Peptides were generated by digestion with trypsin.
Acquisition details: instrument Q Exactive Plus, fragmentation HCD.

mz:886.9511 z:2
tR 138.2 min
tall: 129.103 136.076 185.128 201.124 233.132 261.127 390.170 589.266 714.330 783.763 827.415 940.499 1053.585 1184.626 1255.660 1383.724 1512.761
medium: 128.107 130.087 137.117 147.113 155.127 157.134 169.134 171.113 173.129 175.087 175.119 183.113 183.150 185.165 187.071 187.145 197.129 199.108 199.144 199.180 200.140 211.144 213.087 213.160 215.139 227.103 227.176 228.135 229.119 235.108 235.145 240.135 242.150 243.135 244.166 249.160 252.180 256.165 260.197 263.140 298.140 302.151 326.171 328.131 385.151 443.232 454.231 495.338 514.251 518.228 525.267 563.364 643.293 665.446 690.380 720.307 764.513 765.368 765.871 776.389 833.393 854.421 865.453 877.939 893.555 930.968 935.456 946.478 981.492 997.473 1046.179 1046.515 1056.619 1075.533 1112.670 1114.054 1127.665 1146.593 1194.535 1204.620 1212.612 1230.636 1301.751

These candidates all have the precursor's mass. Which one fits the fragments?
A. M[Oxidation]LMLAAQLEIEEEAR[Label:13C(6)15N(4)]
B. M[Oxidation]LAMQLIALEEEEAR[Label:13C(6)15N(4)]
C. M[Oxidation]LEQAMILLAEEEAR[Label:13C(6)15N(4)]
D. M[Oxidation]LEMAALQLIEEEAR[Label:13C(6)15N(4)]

Option C.

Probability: 0.90
Matched peaks: 185.128 y1, 256.165 y2, 514.251 y4, 643.293 y5, 714.330 y6, 827.415 y7, 940.499 y8, 1053.585 y9, 1184.626 y10, 1255.660 y11, 1383.724 y12, 1512.761 y13, 261.127 b2, 390.170 b3, 518.228 b4, 589.266 b5, 720.307 b6, 833.393 b7, 946.478 b8, 197.129 b2-64, 326.171 b3-64, 454.231 b4-64, 525.267 b5-64, 233.132 a2, 877.939 precursor-18^2